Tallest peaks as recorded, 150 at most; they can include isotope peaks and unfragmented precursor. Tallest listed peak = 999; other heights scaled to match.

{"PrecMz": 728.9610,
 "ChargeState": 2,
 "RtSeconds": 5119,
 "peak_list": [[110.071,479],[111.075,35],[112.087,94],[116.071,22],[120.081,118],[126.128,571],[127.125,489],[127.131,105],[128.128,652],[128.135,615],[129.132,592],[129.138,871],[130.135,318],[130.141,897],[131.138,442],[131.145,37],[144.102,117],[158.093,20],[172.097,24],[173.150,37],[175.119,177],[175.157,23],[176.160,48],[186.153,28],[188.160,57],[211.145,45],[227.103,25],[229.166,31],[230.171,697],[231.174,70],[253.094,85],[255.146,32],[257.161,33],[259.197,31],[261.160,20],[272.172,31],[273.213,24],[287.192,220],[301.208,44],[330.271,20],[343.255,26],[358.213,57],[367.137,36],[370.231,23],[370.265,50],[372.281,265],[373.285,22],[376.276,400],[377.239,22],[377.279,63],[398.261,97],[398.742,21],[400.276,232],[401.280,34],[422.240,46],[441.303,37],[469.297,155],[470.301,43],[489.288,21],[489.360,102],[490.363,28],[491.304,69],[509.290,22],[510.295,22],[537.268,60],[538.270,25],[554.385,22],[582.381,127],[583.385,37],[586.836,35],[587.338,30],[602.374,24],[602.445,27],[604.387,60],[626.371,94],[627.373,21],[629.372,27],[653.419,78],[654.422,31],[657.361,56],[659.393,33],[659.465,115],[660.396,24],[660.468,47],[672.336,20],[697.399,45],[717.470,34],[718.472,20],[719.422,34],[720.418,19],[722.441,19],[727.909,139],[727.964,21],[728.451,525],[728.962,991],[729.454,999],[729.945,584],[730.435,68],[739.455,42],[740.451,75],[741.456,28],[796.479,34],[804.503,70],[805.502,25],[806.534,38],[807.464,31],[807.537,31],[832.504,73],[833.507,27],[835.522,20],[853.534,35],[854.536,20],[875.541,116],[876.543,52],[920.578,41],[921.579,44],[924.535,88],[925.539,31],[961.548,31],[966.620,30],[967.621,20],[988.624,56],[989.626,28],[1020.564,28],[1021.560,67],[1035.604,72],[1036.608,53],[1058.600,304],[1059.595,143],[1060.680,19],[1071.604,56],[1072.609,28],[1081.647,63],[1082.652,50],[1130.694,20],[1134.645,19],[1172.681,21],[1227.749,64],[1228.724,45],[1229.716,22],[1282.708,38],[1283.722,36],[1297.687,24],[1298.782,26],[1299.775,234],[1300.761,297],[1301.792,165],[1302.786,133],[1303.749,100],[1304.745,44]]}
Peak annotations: 729.454: precursor²⁺ isotope; 728.962: precursor²⁺; 130.141: reporter ion; 129.138: reporter ion; 230.171: whole tag; 128.128: reporter ion; 128.135: reporter ion; 129.132: reporter ion; 729.945: precursor²⁺ 2nd isotope; 126.128: reporter ion; 127.125: reporter ion; 131.138: reporter ion; 376.276: y1; 130.135: reporter ion; 469.297: b3; 582.381: b4; 875.541: y6; 127.131: reporter ion; 398.261: b2; 653.419: b5; 740.451: b6; 804.503: y5; 231.174: whole tag isotope; 491.304: y2; 730.435: precursor²⁺ 3rd isotope; 377.279: y1 isotope; 1081.647: b9; 604.387: y3; 988.624: y7; 876.543: y6 isotope; 370.265: a2; 1082.652: b9 isotope; 470.301: b3 isotope; 583.385: b4 isotope; 131.145: reporter ion; 441.303: a3; 853.534: b7; 717.470: y4; 654.422: b5 isotope; 966.620: b8; 989.626: y7 isotope; 741.456: b6 isotope; 805.502: y5 isotope; 554.385: a4; 1130.694: y9; 967.621: b8 isotope; 854.536: b7 isotope; 835.522: b7-H2O; 718.472: y4 isotope; 722.441: b6-H2O
Top hit: [TMT6plex]-PAAIASLLDK[TMT6plex]
Estimated confidence: 99%
Modifications: a TMT 6/10/11-plex tag on the N-terminus and a TMT 6/10/11-plex tag on K10
Chemical formula: C61[13C]8H119N13[15N]2O18
Cleavages seen: 9 of 9
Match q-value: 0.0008
From protein: N5-carboxyaminoimidazole ribonucleotide synthase (purK, Q54975)
Measured neutral mass: 1455.907 Da
Stretches of unproven order: none

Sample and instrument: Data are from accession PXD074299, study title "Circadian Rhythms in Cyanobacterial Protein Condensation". Sampled organism(s): Synechococcus elongatus PCC 7942 = FACHB-805. Conditions of this sample: strain: PCC 7942; time: dusk; extract: insoluble pellet fraction. Digestion of the proteins employed trypsin. The instrument in this experiment was Orbitrap Fusion Lumos; ions were fragmented by HCD.